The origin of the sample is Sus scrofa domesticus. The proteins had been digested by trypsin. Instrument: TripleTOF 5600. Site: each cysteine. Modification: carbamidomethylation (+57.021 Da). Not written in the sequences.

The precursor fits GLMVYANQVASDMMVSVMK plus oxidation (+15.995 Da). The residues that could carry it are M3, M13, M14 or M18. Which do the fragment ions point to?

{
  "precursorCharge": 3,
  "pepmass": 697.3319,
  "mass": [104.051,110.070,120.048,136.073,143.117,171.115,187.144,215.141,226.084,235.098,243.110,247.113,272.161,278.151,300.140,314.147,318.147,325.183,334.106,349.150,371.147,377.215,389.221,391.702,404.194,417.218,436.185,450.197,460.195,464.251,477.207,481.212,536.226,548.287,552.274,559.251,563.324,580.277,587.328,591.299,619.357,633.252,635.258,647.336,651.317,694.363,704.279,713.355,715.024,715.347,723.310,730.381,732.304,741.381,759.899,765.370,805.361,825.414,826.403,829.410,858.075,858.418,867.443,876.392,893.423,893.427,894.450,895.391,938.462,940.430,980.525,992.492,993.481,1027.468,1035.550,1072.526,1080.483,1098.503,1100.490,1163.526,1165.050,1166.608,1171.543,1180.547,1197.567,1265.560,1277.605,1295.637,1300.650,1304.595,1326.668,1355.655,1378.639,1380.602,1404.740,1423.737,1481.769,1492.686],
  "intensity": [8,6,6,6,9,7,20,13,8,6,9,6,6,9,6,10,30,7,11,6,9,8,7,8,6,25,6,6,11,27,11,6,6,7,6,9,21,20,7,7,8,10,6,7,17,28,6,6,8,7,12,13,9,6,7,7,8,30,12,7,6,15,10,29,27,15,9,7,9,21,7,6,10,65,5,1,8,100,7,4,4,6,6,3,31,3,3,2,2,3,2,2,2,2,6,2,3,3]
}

The residue carrying it is M3: GLM(ox)VYANQVASDMMVSVMK. Fits M3, not M13: y(9) at 1027.468, y(10) at 1098.503 and y(11) at 1197.567. y(9) at 1027.468, y(10) at 1098.503 and y(11) at 1197.567 can be matched with the modification on M3, but not with it on M14. Modification at M3 explains y(9) at 1027.468, y(10) at 1098.503 and y(11) at 1197.567; modification at M18 does not.

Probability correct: 99%
Identified fragments: 104.05 = M immonium; 136.07 = Y immonium; 143.12 = a(2); 171.12 = b(2); 243.11 = int NQ; 247.11 = int M(ox)V; 278.15 = y(2); 300.14 = b(3)-H2O; 314.15 = int ANQ; 318.15 = b(3); 334.11 = int SDM; 349.15 = int YAN; 377.22 = y(3); 389.22 = a(4); 404.19 = y(7)-H2O++; 417.22 = b(4); 464.25 = y(4); 477.21 = int YANQ; 481.21 = int M(ox)VYA; 563.32 = y(5); 580.28 = b(5); 651.32 = b(6); 694.36 = y(6); 765.37 = b(7); 825.41 = y(7); 876.39 = b(8)-NH3; 893.42 = b(8); 940.43 = y(8); 992.49 = b(9); 1027.47 = y(9); 1080.48 = y(10)-H2O; 1098.50 = y(10); 1180.55 = y(11)-NH3; 1197.57 = y(11); 1265.56 = b(12); 1378.64 = b(13)-H2O; 1492.69 = y(14)-H2O